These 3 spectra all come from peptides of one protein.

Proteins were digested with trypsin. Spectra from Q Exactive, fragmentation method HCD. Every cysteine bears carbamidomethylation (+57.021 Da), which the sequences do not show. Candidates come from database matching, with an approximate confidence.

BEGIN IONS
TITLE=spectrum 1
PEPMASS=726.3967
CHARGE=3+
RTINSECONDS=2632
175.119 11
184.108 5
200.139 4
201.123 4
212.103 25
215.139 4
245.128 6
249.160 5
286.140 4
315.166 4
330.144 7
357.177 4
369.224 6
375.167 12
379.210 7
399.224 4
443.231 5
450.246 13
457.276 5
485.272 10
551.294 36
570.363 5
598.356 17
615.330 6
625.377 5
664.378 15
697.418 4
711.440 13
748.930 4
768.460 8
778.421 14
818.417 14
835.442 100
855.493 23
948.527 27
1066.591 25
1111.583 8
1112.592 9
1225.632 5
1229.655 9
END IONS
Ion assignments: {"y1": 175.119, "int(PN-28)": 184.108, "b2": 200.139, "int(PN)": 212.103, "int(LT)": 215.139, "int(DGL)": 286.140, "b3": 315.166, "int(ADGL)": 357.177, "int(PNY)": 375.167, "y3": 379.210, "int(DGLI)": 399.224, "y4": 450.246, "a5": 457.276, "b5": 485.272, "y5": 551.294, "a6": 570.363, "b6": 598.356, "b12^2": 615.330, "y6": 664.378, "b7": 711.440, "b8": 768.460, "y7": 778.421, "y8-17": 818.417, "y8": 835.442, "b9": 855.493, "y9": 948.527, "b11": 1066.591, "y10": 1111.583, "y10 iso1": 1112.592, "y11": 1225.632, "b12": 1229.655}
Top hit: KADGLILGSPNYLGNLTAGFR
Confidence: high

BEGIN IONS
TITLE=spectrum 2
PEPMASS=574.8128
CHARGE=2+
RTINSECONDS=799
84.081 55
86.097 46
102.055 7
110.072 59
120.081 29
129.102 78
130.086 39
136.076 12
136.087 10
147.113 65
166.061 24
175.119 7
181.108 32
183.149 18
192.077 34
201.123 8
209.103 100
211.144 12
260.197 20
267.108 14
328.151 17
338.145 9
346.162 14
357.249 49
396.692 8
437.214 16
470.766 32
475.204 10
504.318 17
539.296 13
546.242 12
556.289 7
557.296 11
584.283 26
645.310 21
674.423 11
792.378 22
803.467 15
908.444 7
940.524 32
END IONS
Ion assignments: {"K-17 immonium": 84.081, "L/I immonium": 86.097, "E immonium": 102.055, "H immonium": 110.072, "F immonium": 120.081, "y1-18": 129.102, "y1-17": 130.086, "y1": 147.113, "a2": 181.108, "int(PL-28)": 183.149, "b2": 209.103, "int(PL)": 211.144, "y2": 260.197, "int(HE)": 267.108, "b3-18": 328.151, "int(HEA)": 338.145, "b3": 346.162, "y3": 357.249, "b7^2": 396.692, "int(HEAV)": 437.214, "y8^2": 470.766, "b4": 475.204, "y4": 504.318, "y9^2": 539.296, "b5": 546.242, "b6": 645.310, "y6": 674.423, "b7": 792.378, "y7": 803.467, "y8": 940.524}
Top hit: AHHEAVFPLK
Confidence: high

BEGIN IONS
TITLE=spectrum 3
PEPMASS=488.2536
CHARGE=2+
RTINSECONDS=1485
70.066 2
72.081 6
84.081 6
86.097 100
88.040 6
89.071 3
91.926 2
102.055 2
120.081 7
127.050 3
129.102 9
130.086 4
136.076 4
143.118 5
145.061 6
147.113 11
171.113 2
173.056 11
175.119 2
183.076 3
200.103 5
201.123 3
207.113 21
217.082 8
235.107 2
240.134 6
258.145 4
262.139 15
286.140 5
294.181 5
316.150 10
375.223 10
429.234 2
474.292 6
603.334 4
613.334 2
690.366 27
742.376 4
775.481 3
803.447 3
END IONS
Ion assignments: {"V immonium": 72.081, "K-17 immonium": 84.081, "L/I immonium": 86.097, "a1": 88.040, "E immonium": 102.055, "y1-18": 129.102, "y1-17": 130.086, "int(GL-28)": 143.118, "a2": 145.061, "y1": 147.113, "int(GL)": 171.113, "b2": 173.056, "int(LS)": 201.123, "int(SE)": 217.082, "a3": 258.145, "y2": 262.139, "b3": 286.140, "int(SEV)": 316.150, "y3": 375.223, "int(LSEV)": 429.234, "y4": 474.292, "y5": 603.334, "y6": 690.366, "y7": 803.447}
Top hit: DGLSEVLDK
Confidence: high

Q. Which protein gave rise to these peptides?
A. NADPH-dependent FMN reductase (Cthe_1522, A3DFM1, Acetivibrio thermocellus).

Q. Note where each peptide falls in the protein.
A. DGLSEVLDK (68-76), KADGLILGSPNYLGNLTAGFR (79-99), AHHEAVFPLK (191-200).

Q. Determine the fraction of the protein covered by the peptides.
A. Coverage = 40/212 residues = 19%.